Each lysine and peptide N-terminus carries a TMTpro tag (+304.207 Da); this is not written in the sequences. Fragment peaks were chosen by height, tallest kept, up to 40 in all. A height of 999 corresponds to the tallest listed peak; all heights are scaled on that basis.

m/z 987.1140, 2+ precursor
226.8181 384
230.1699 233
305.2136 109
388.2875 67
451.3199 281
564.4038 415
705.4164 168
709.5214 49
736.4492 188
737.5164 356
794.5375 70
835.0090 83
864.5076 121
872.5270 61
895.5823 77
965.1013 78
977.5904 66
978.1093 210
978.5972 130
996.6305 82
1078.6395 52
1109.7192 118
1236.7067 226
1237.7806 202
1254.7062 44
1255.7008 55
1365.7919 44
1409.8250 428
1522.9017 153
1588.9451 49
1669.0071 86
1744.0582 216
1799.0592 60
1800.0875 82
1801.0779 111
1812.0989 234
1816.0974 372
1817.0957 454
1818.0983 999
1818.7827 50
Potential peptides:
* KGTTLQGDLK (confidence 99%)
Modified residues: only the fixed ones
Elemental formula: C69[13C]21H156N16[15N]6O25
Calculated monoisotopic mass: 1972.2139 Da
Backbone bonds with an ion: 8 of 9
Labelled peaks: whole tag 305.2136 | y1 451.3199 | y2 564.4038 | b8^2 705.4164 | a1 709.5214 | y4 736.4492 | b1 737.5164 | b2 794.5375 | y5 864.5076 | b3 895.5823 | y6 977.5904 | prec-H2O^2 978.1093 | prec-NH3^2 978.5972 | b4 996.6305 | y7 1078.6395 | b5 1109.7192 | y9 1236.7067 | b6 1237.7806 | b8 1409.8250 | b9 1522.9017

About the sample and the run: Enzyme used for proteolysis: trypsin. Measured on Orbitrap Fusion Lumos.